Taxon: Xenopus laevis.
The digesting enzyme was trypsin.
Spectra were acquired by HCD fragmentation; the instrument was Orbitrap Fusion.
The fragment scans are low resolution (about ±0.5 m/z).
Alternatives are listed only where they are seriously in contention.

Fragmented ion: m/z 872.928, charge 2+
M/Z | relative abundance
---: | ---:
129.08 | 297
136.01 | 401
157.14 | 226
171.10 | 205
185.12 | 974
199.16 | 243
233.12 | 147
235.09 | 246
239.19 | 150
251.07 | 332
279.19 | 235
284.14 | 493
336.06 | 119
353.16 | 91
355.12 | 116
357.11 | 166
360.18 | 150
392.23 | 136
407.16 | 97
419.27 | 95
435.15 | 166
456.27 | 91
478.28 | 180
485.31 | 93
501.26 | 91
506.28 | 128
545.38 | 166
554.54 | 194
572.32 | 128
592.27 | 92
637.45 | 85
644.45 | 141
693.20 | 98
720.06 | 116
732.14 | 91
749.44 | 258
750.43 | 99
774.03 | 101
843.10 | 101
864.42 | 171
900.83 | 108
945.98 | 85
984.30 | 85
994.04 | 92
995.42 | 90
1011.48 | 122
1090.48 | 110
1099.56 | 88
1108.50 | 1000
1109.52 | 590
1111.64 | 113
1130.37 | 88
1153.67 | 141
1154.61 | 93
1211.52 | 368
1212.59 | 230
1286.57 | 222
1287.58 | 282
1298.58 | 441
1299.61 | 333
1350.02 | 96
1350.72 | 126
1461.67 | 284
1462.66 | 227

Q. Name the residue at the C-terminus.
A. It is lysine (K).

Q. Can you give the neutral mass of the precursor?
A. The expression (m/z − 1.00728) × 2 evaluates to 1743.841 Da.

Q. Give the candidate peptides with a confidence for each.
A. IAVYSCPFDGTITETK
Probability correct: 99%
Competing matches: -

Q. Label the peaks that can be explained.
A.
129.08 → y_1-18
136.01 → imm. Y
157.14 → a_2
185.12 → b_2
284.14 → b_3
360.18 → y_3-17
419.27 → a_4
478.28 → y_4
506.28 → a_5 or y_9^2+
749.44 → y_7
750.43 → y_7 M+1
864.42 → y_8
1011.48 → y_9
1090.48 → y_10-18
1108.50 → y_10
1109.52 → y_10 M+1
1211.52 → y_11
1212.59 → y_11 M+1
1298.58 → y_12
1299.61 → y_12 M+1
1350.72 → b_13-18
1461.67 → y_13
1462.66 → y_13 M+1

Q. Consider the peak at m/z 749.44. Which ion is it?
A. m/z 749.44 is identified as y_7, representing the last 7 residues (GTITETK), charge 1+.

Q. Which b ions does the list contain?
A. b2 and b3.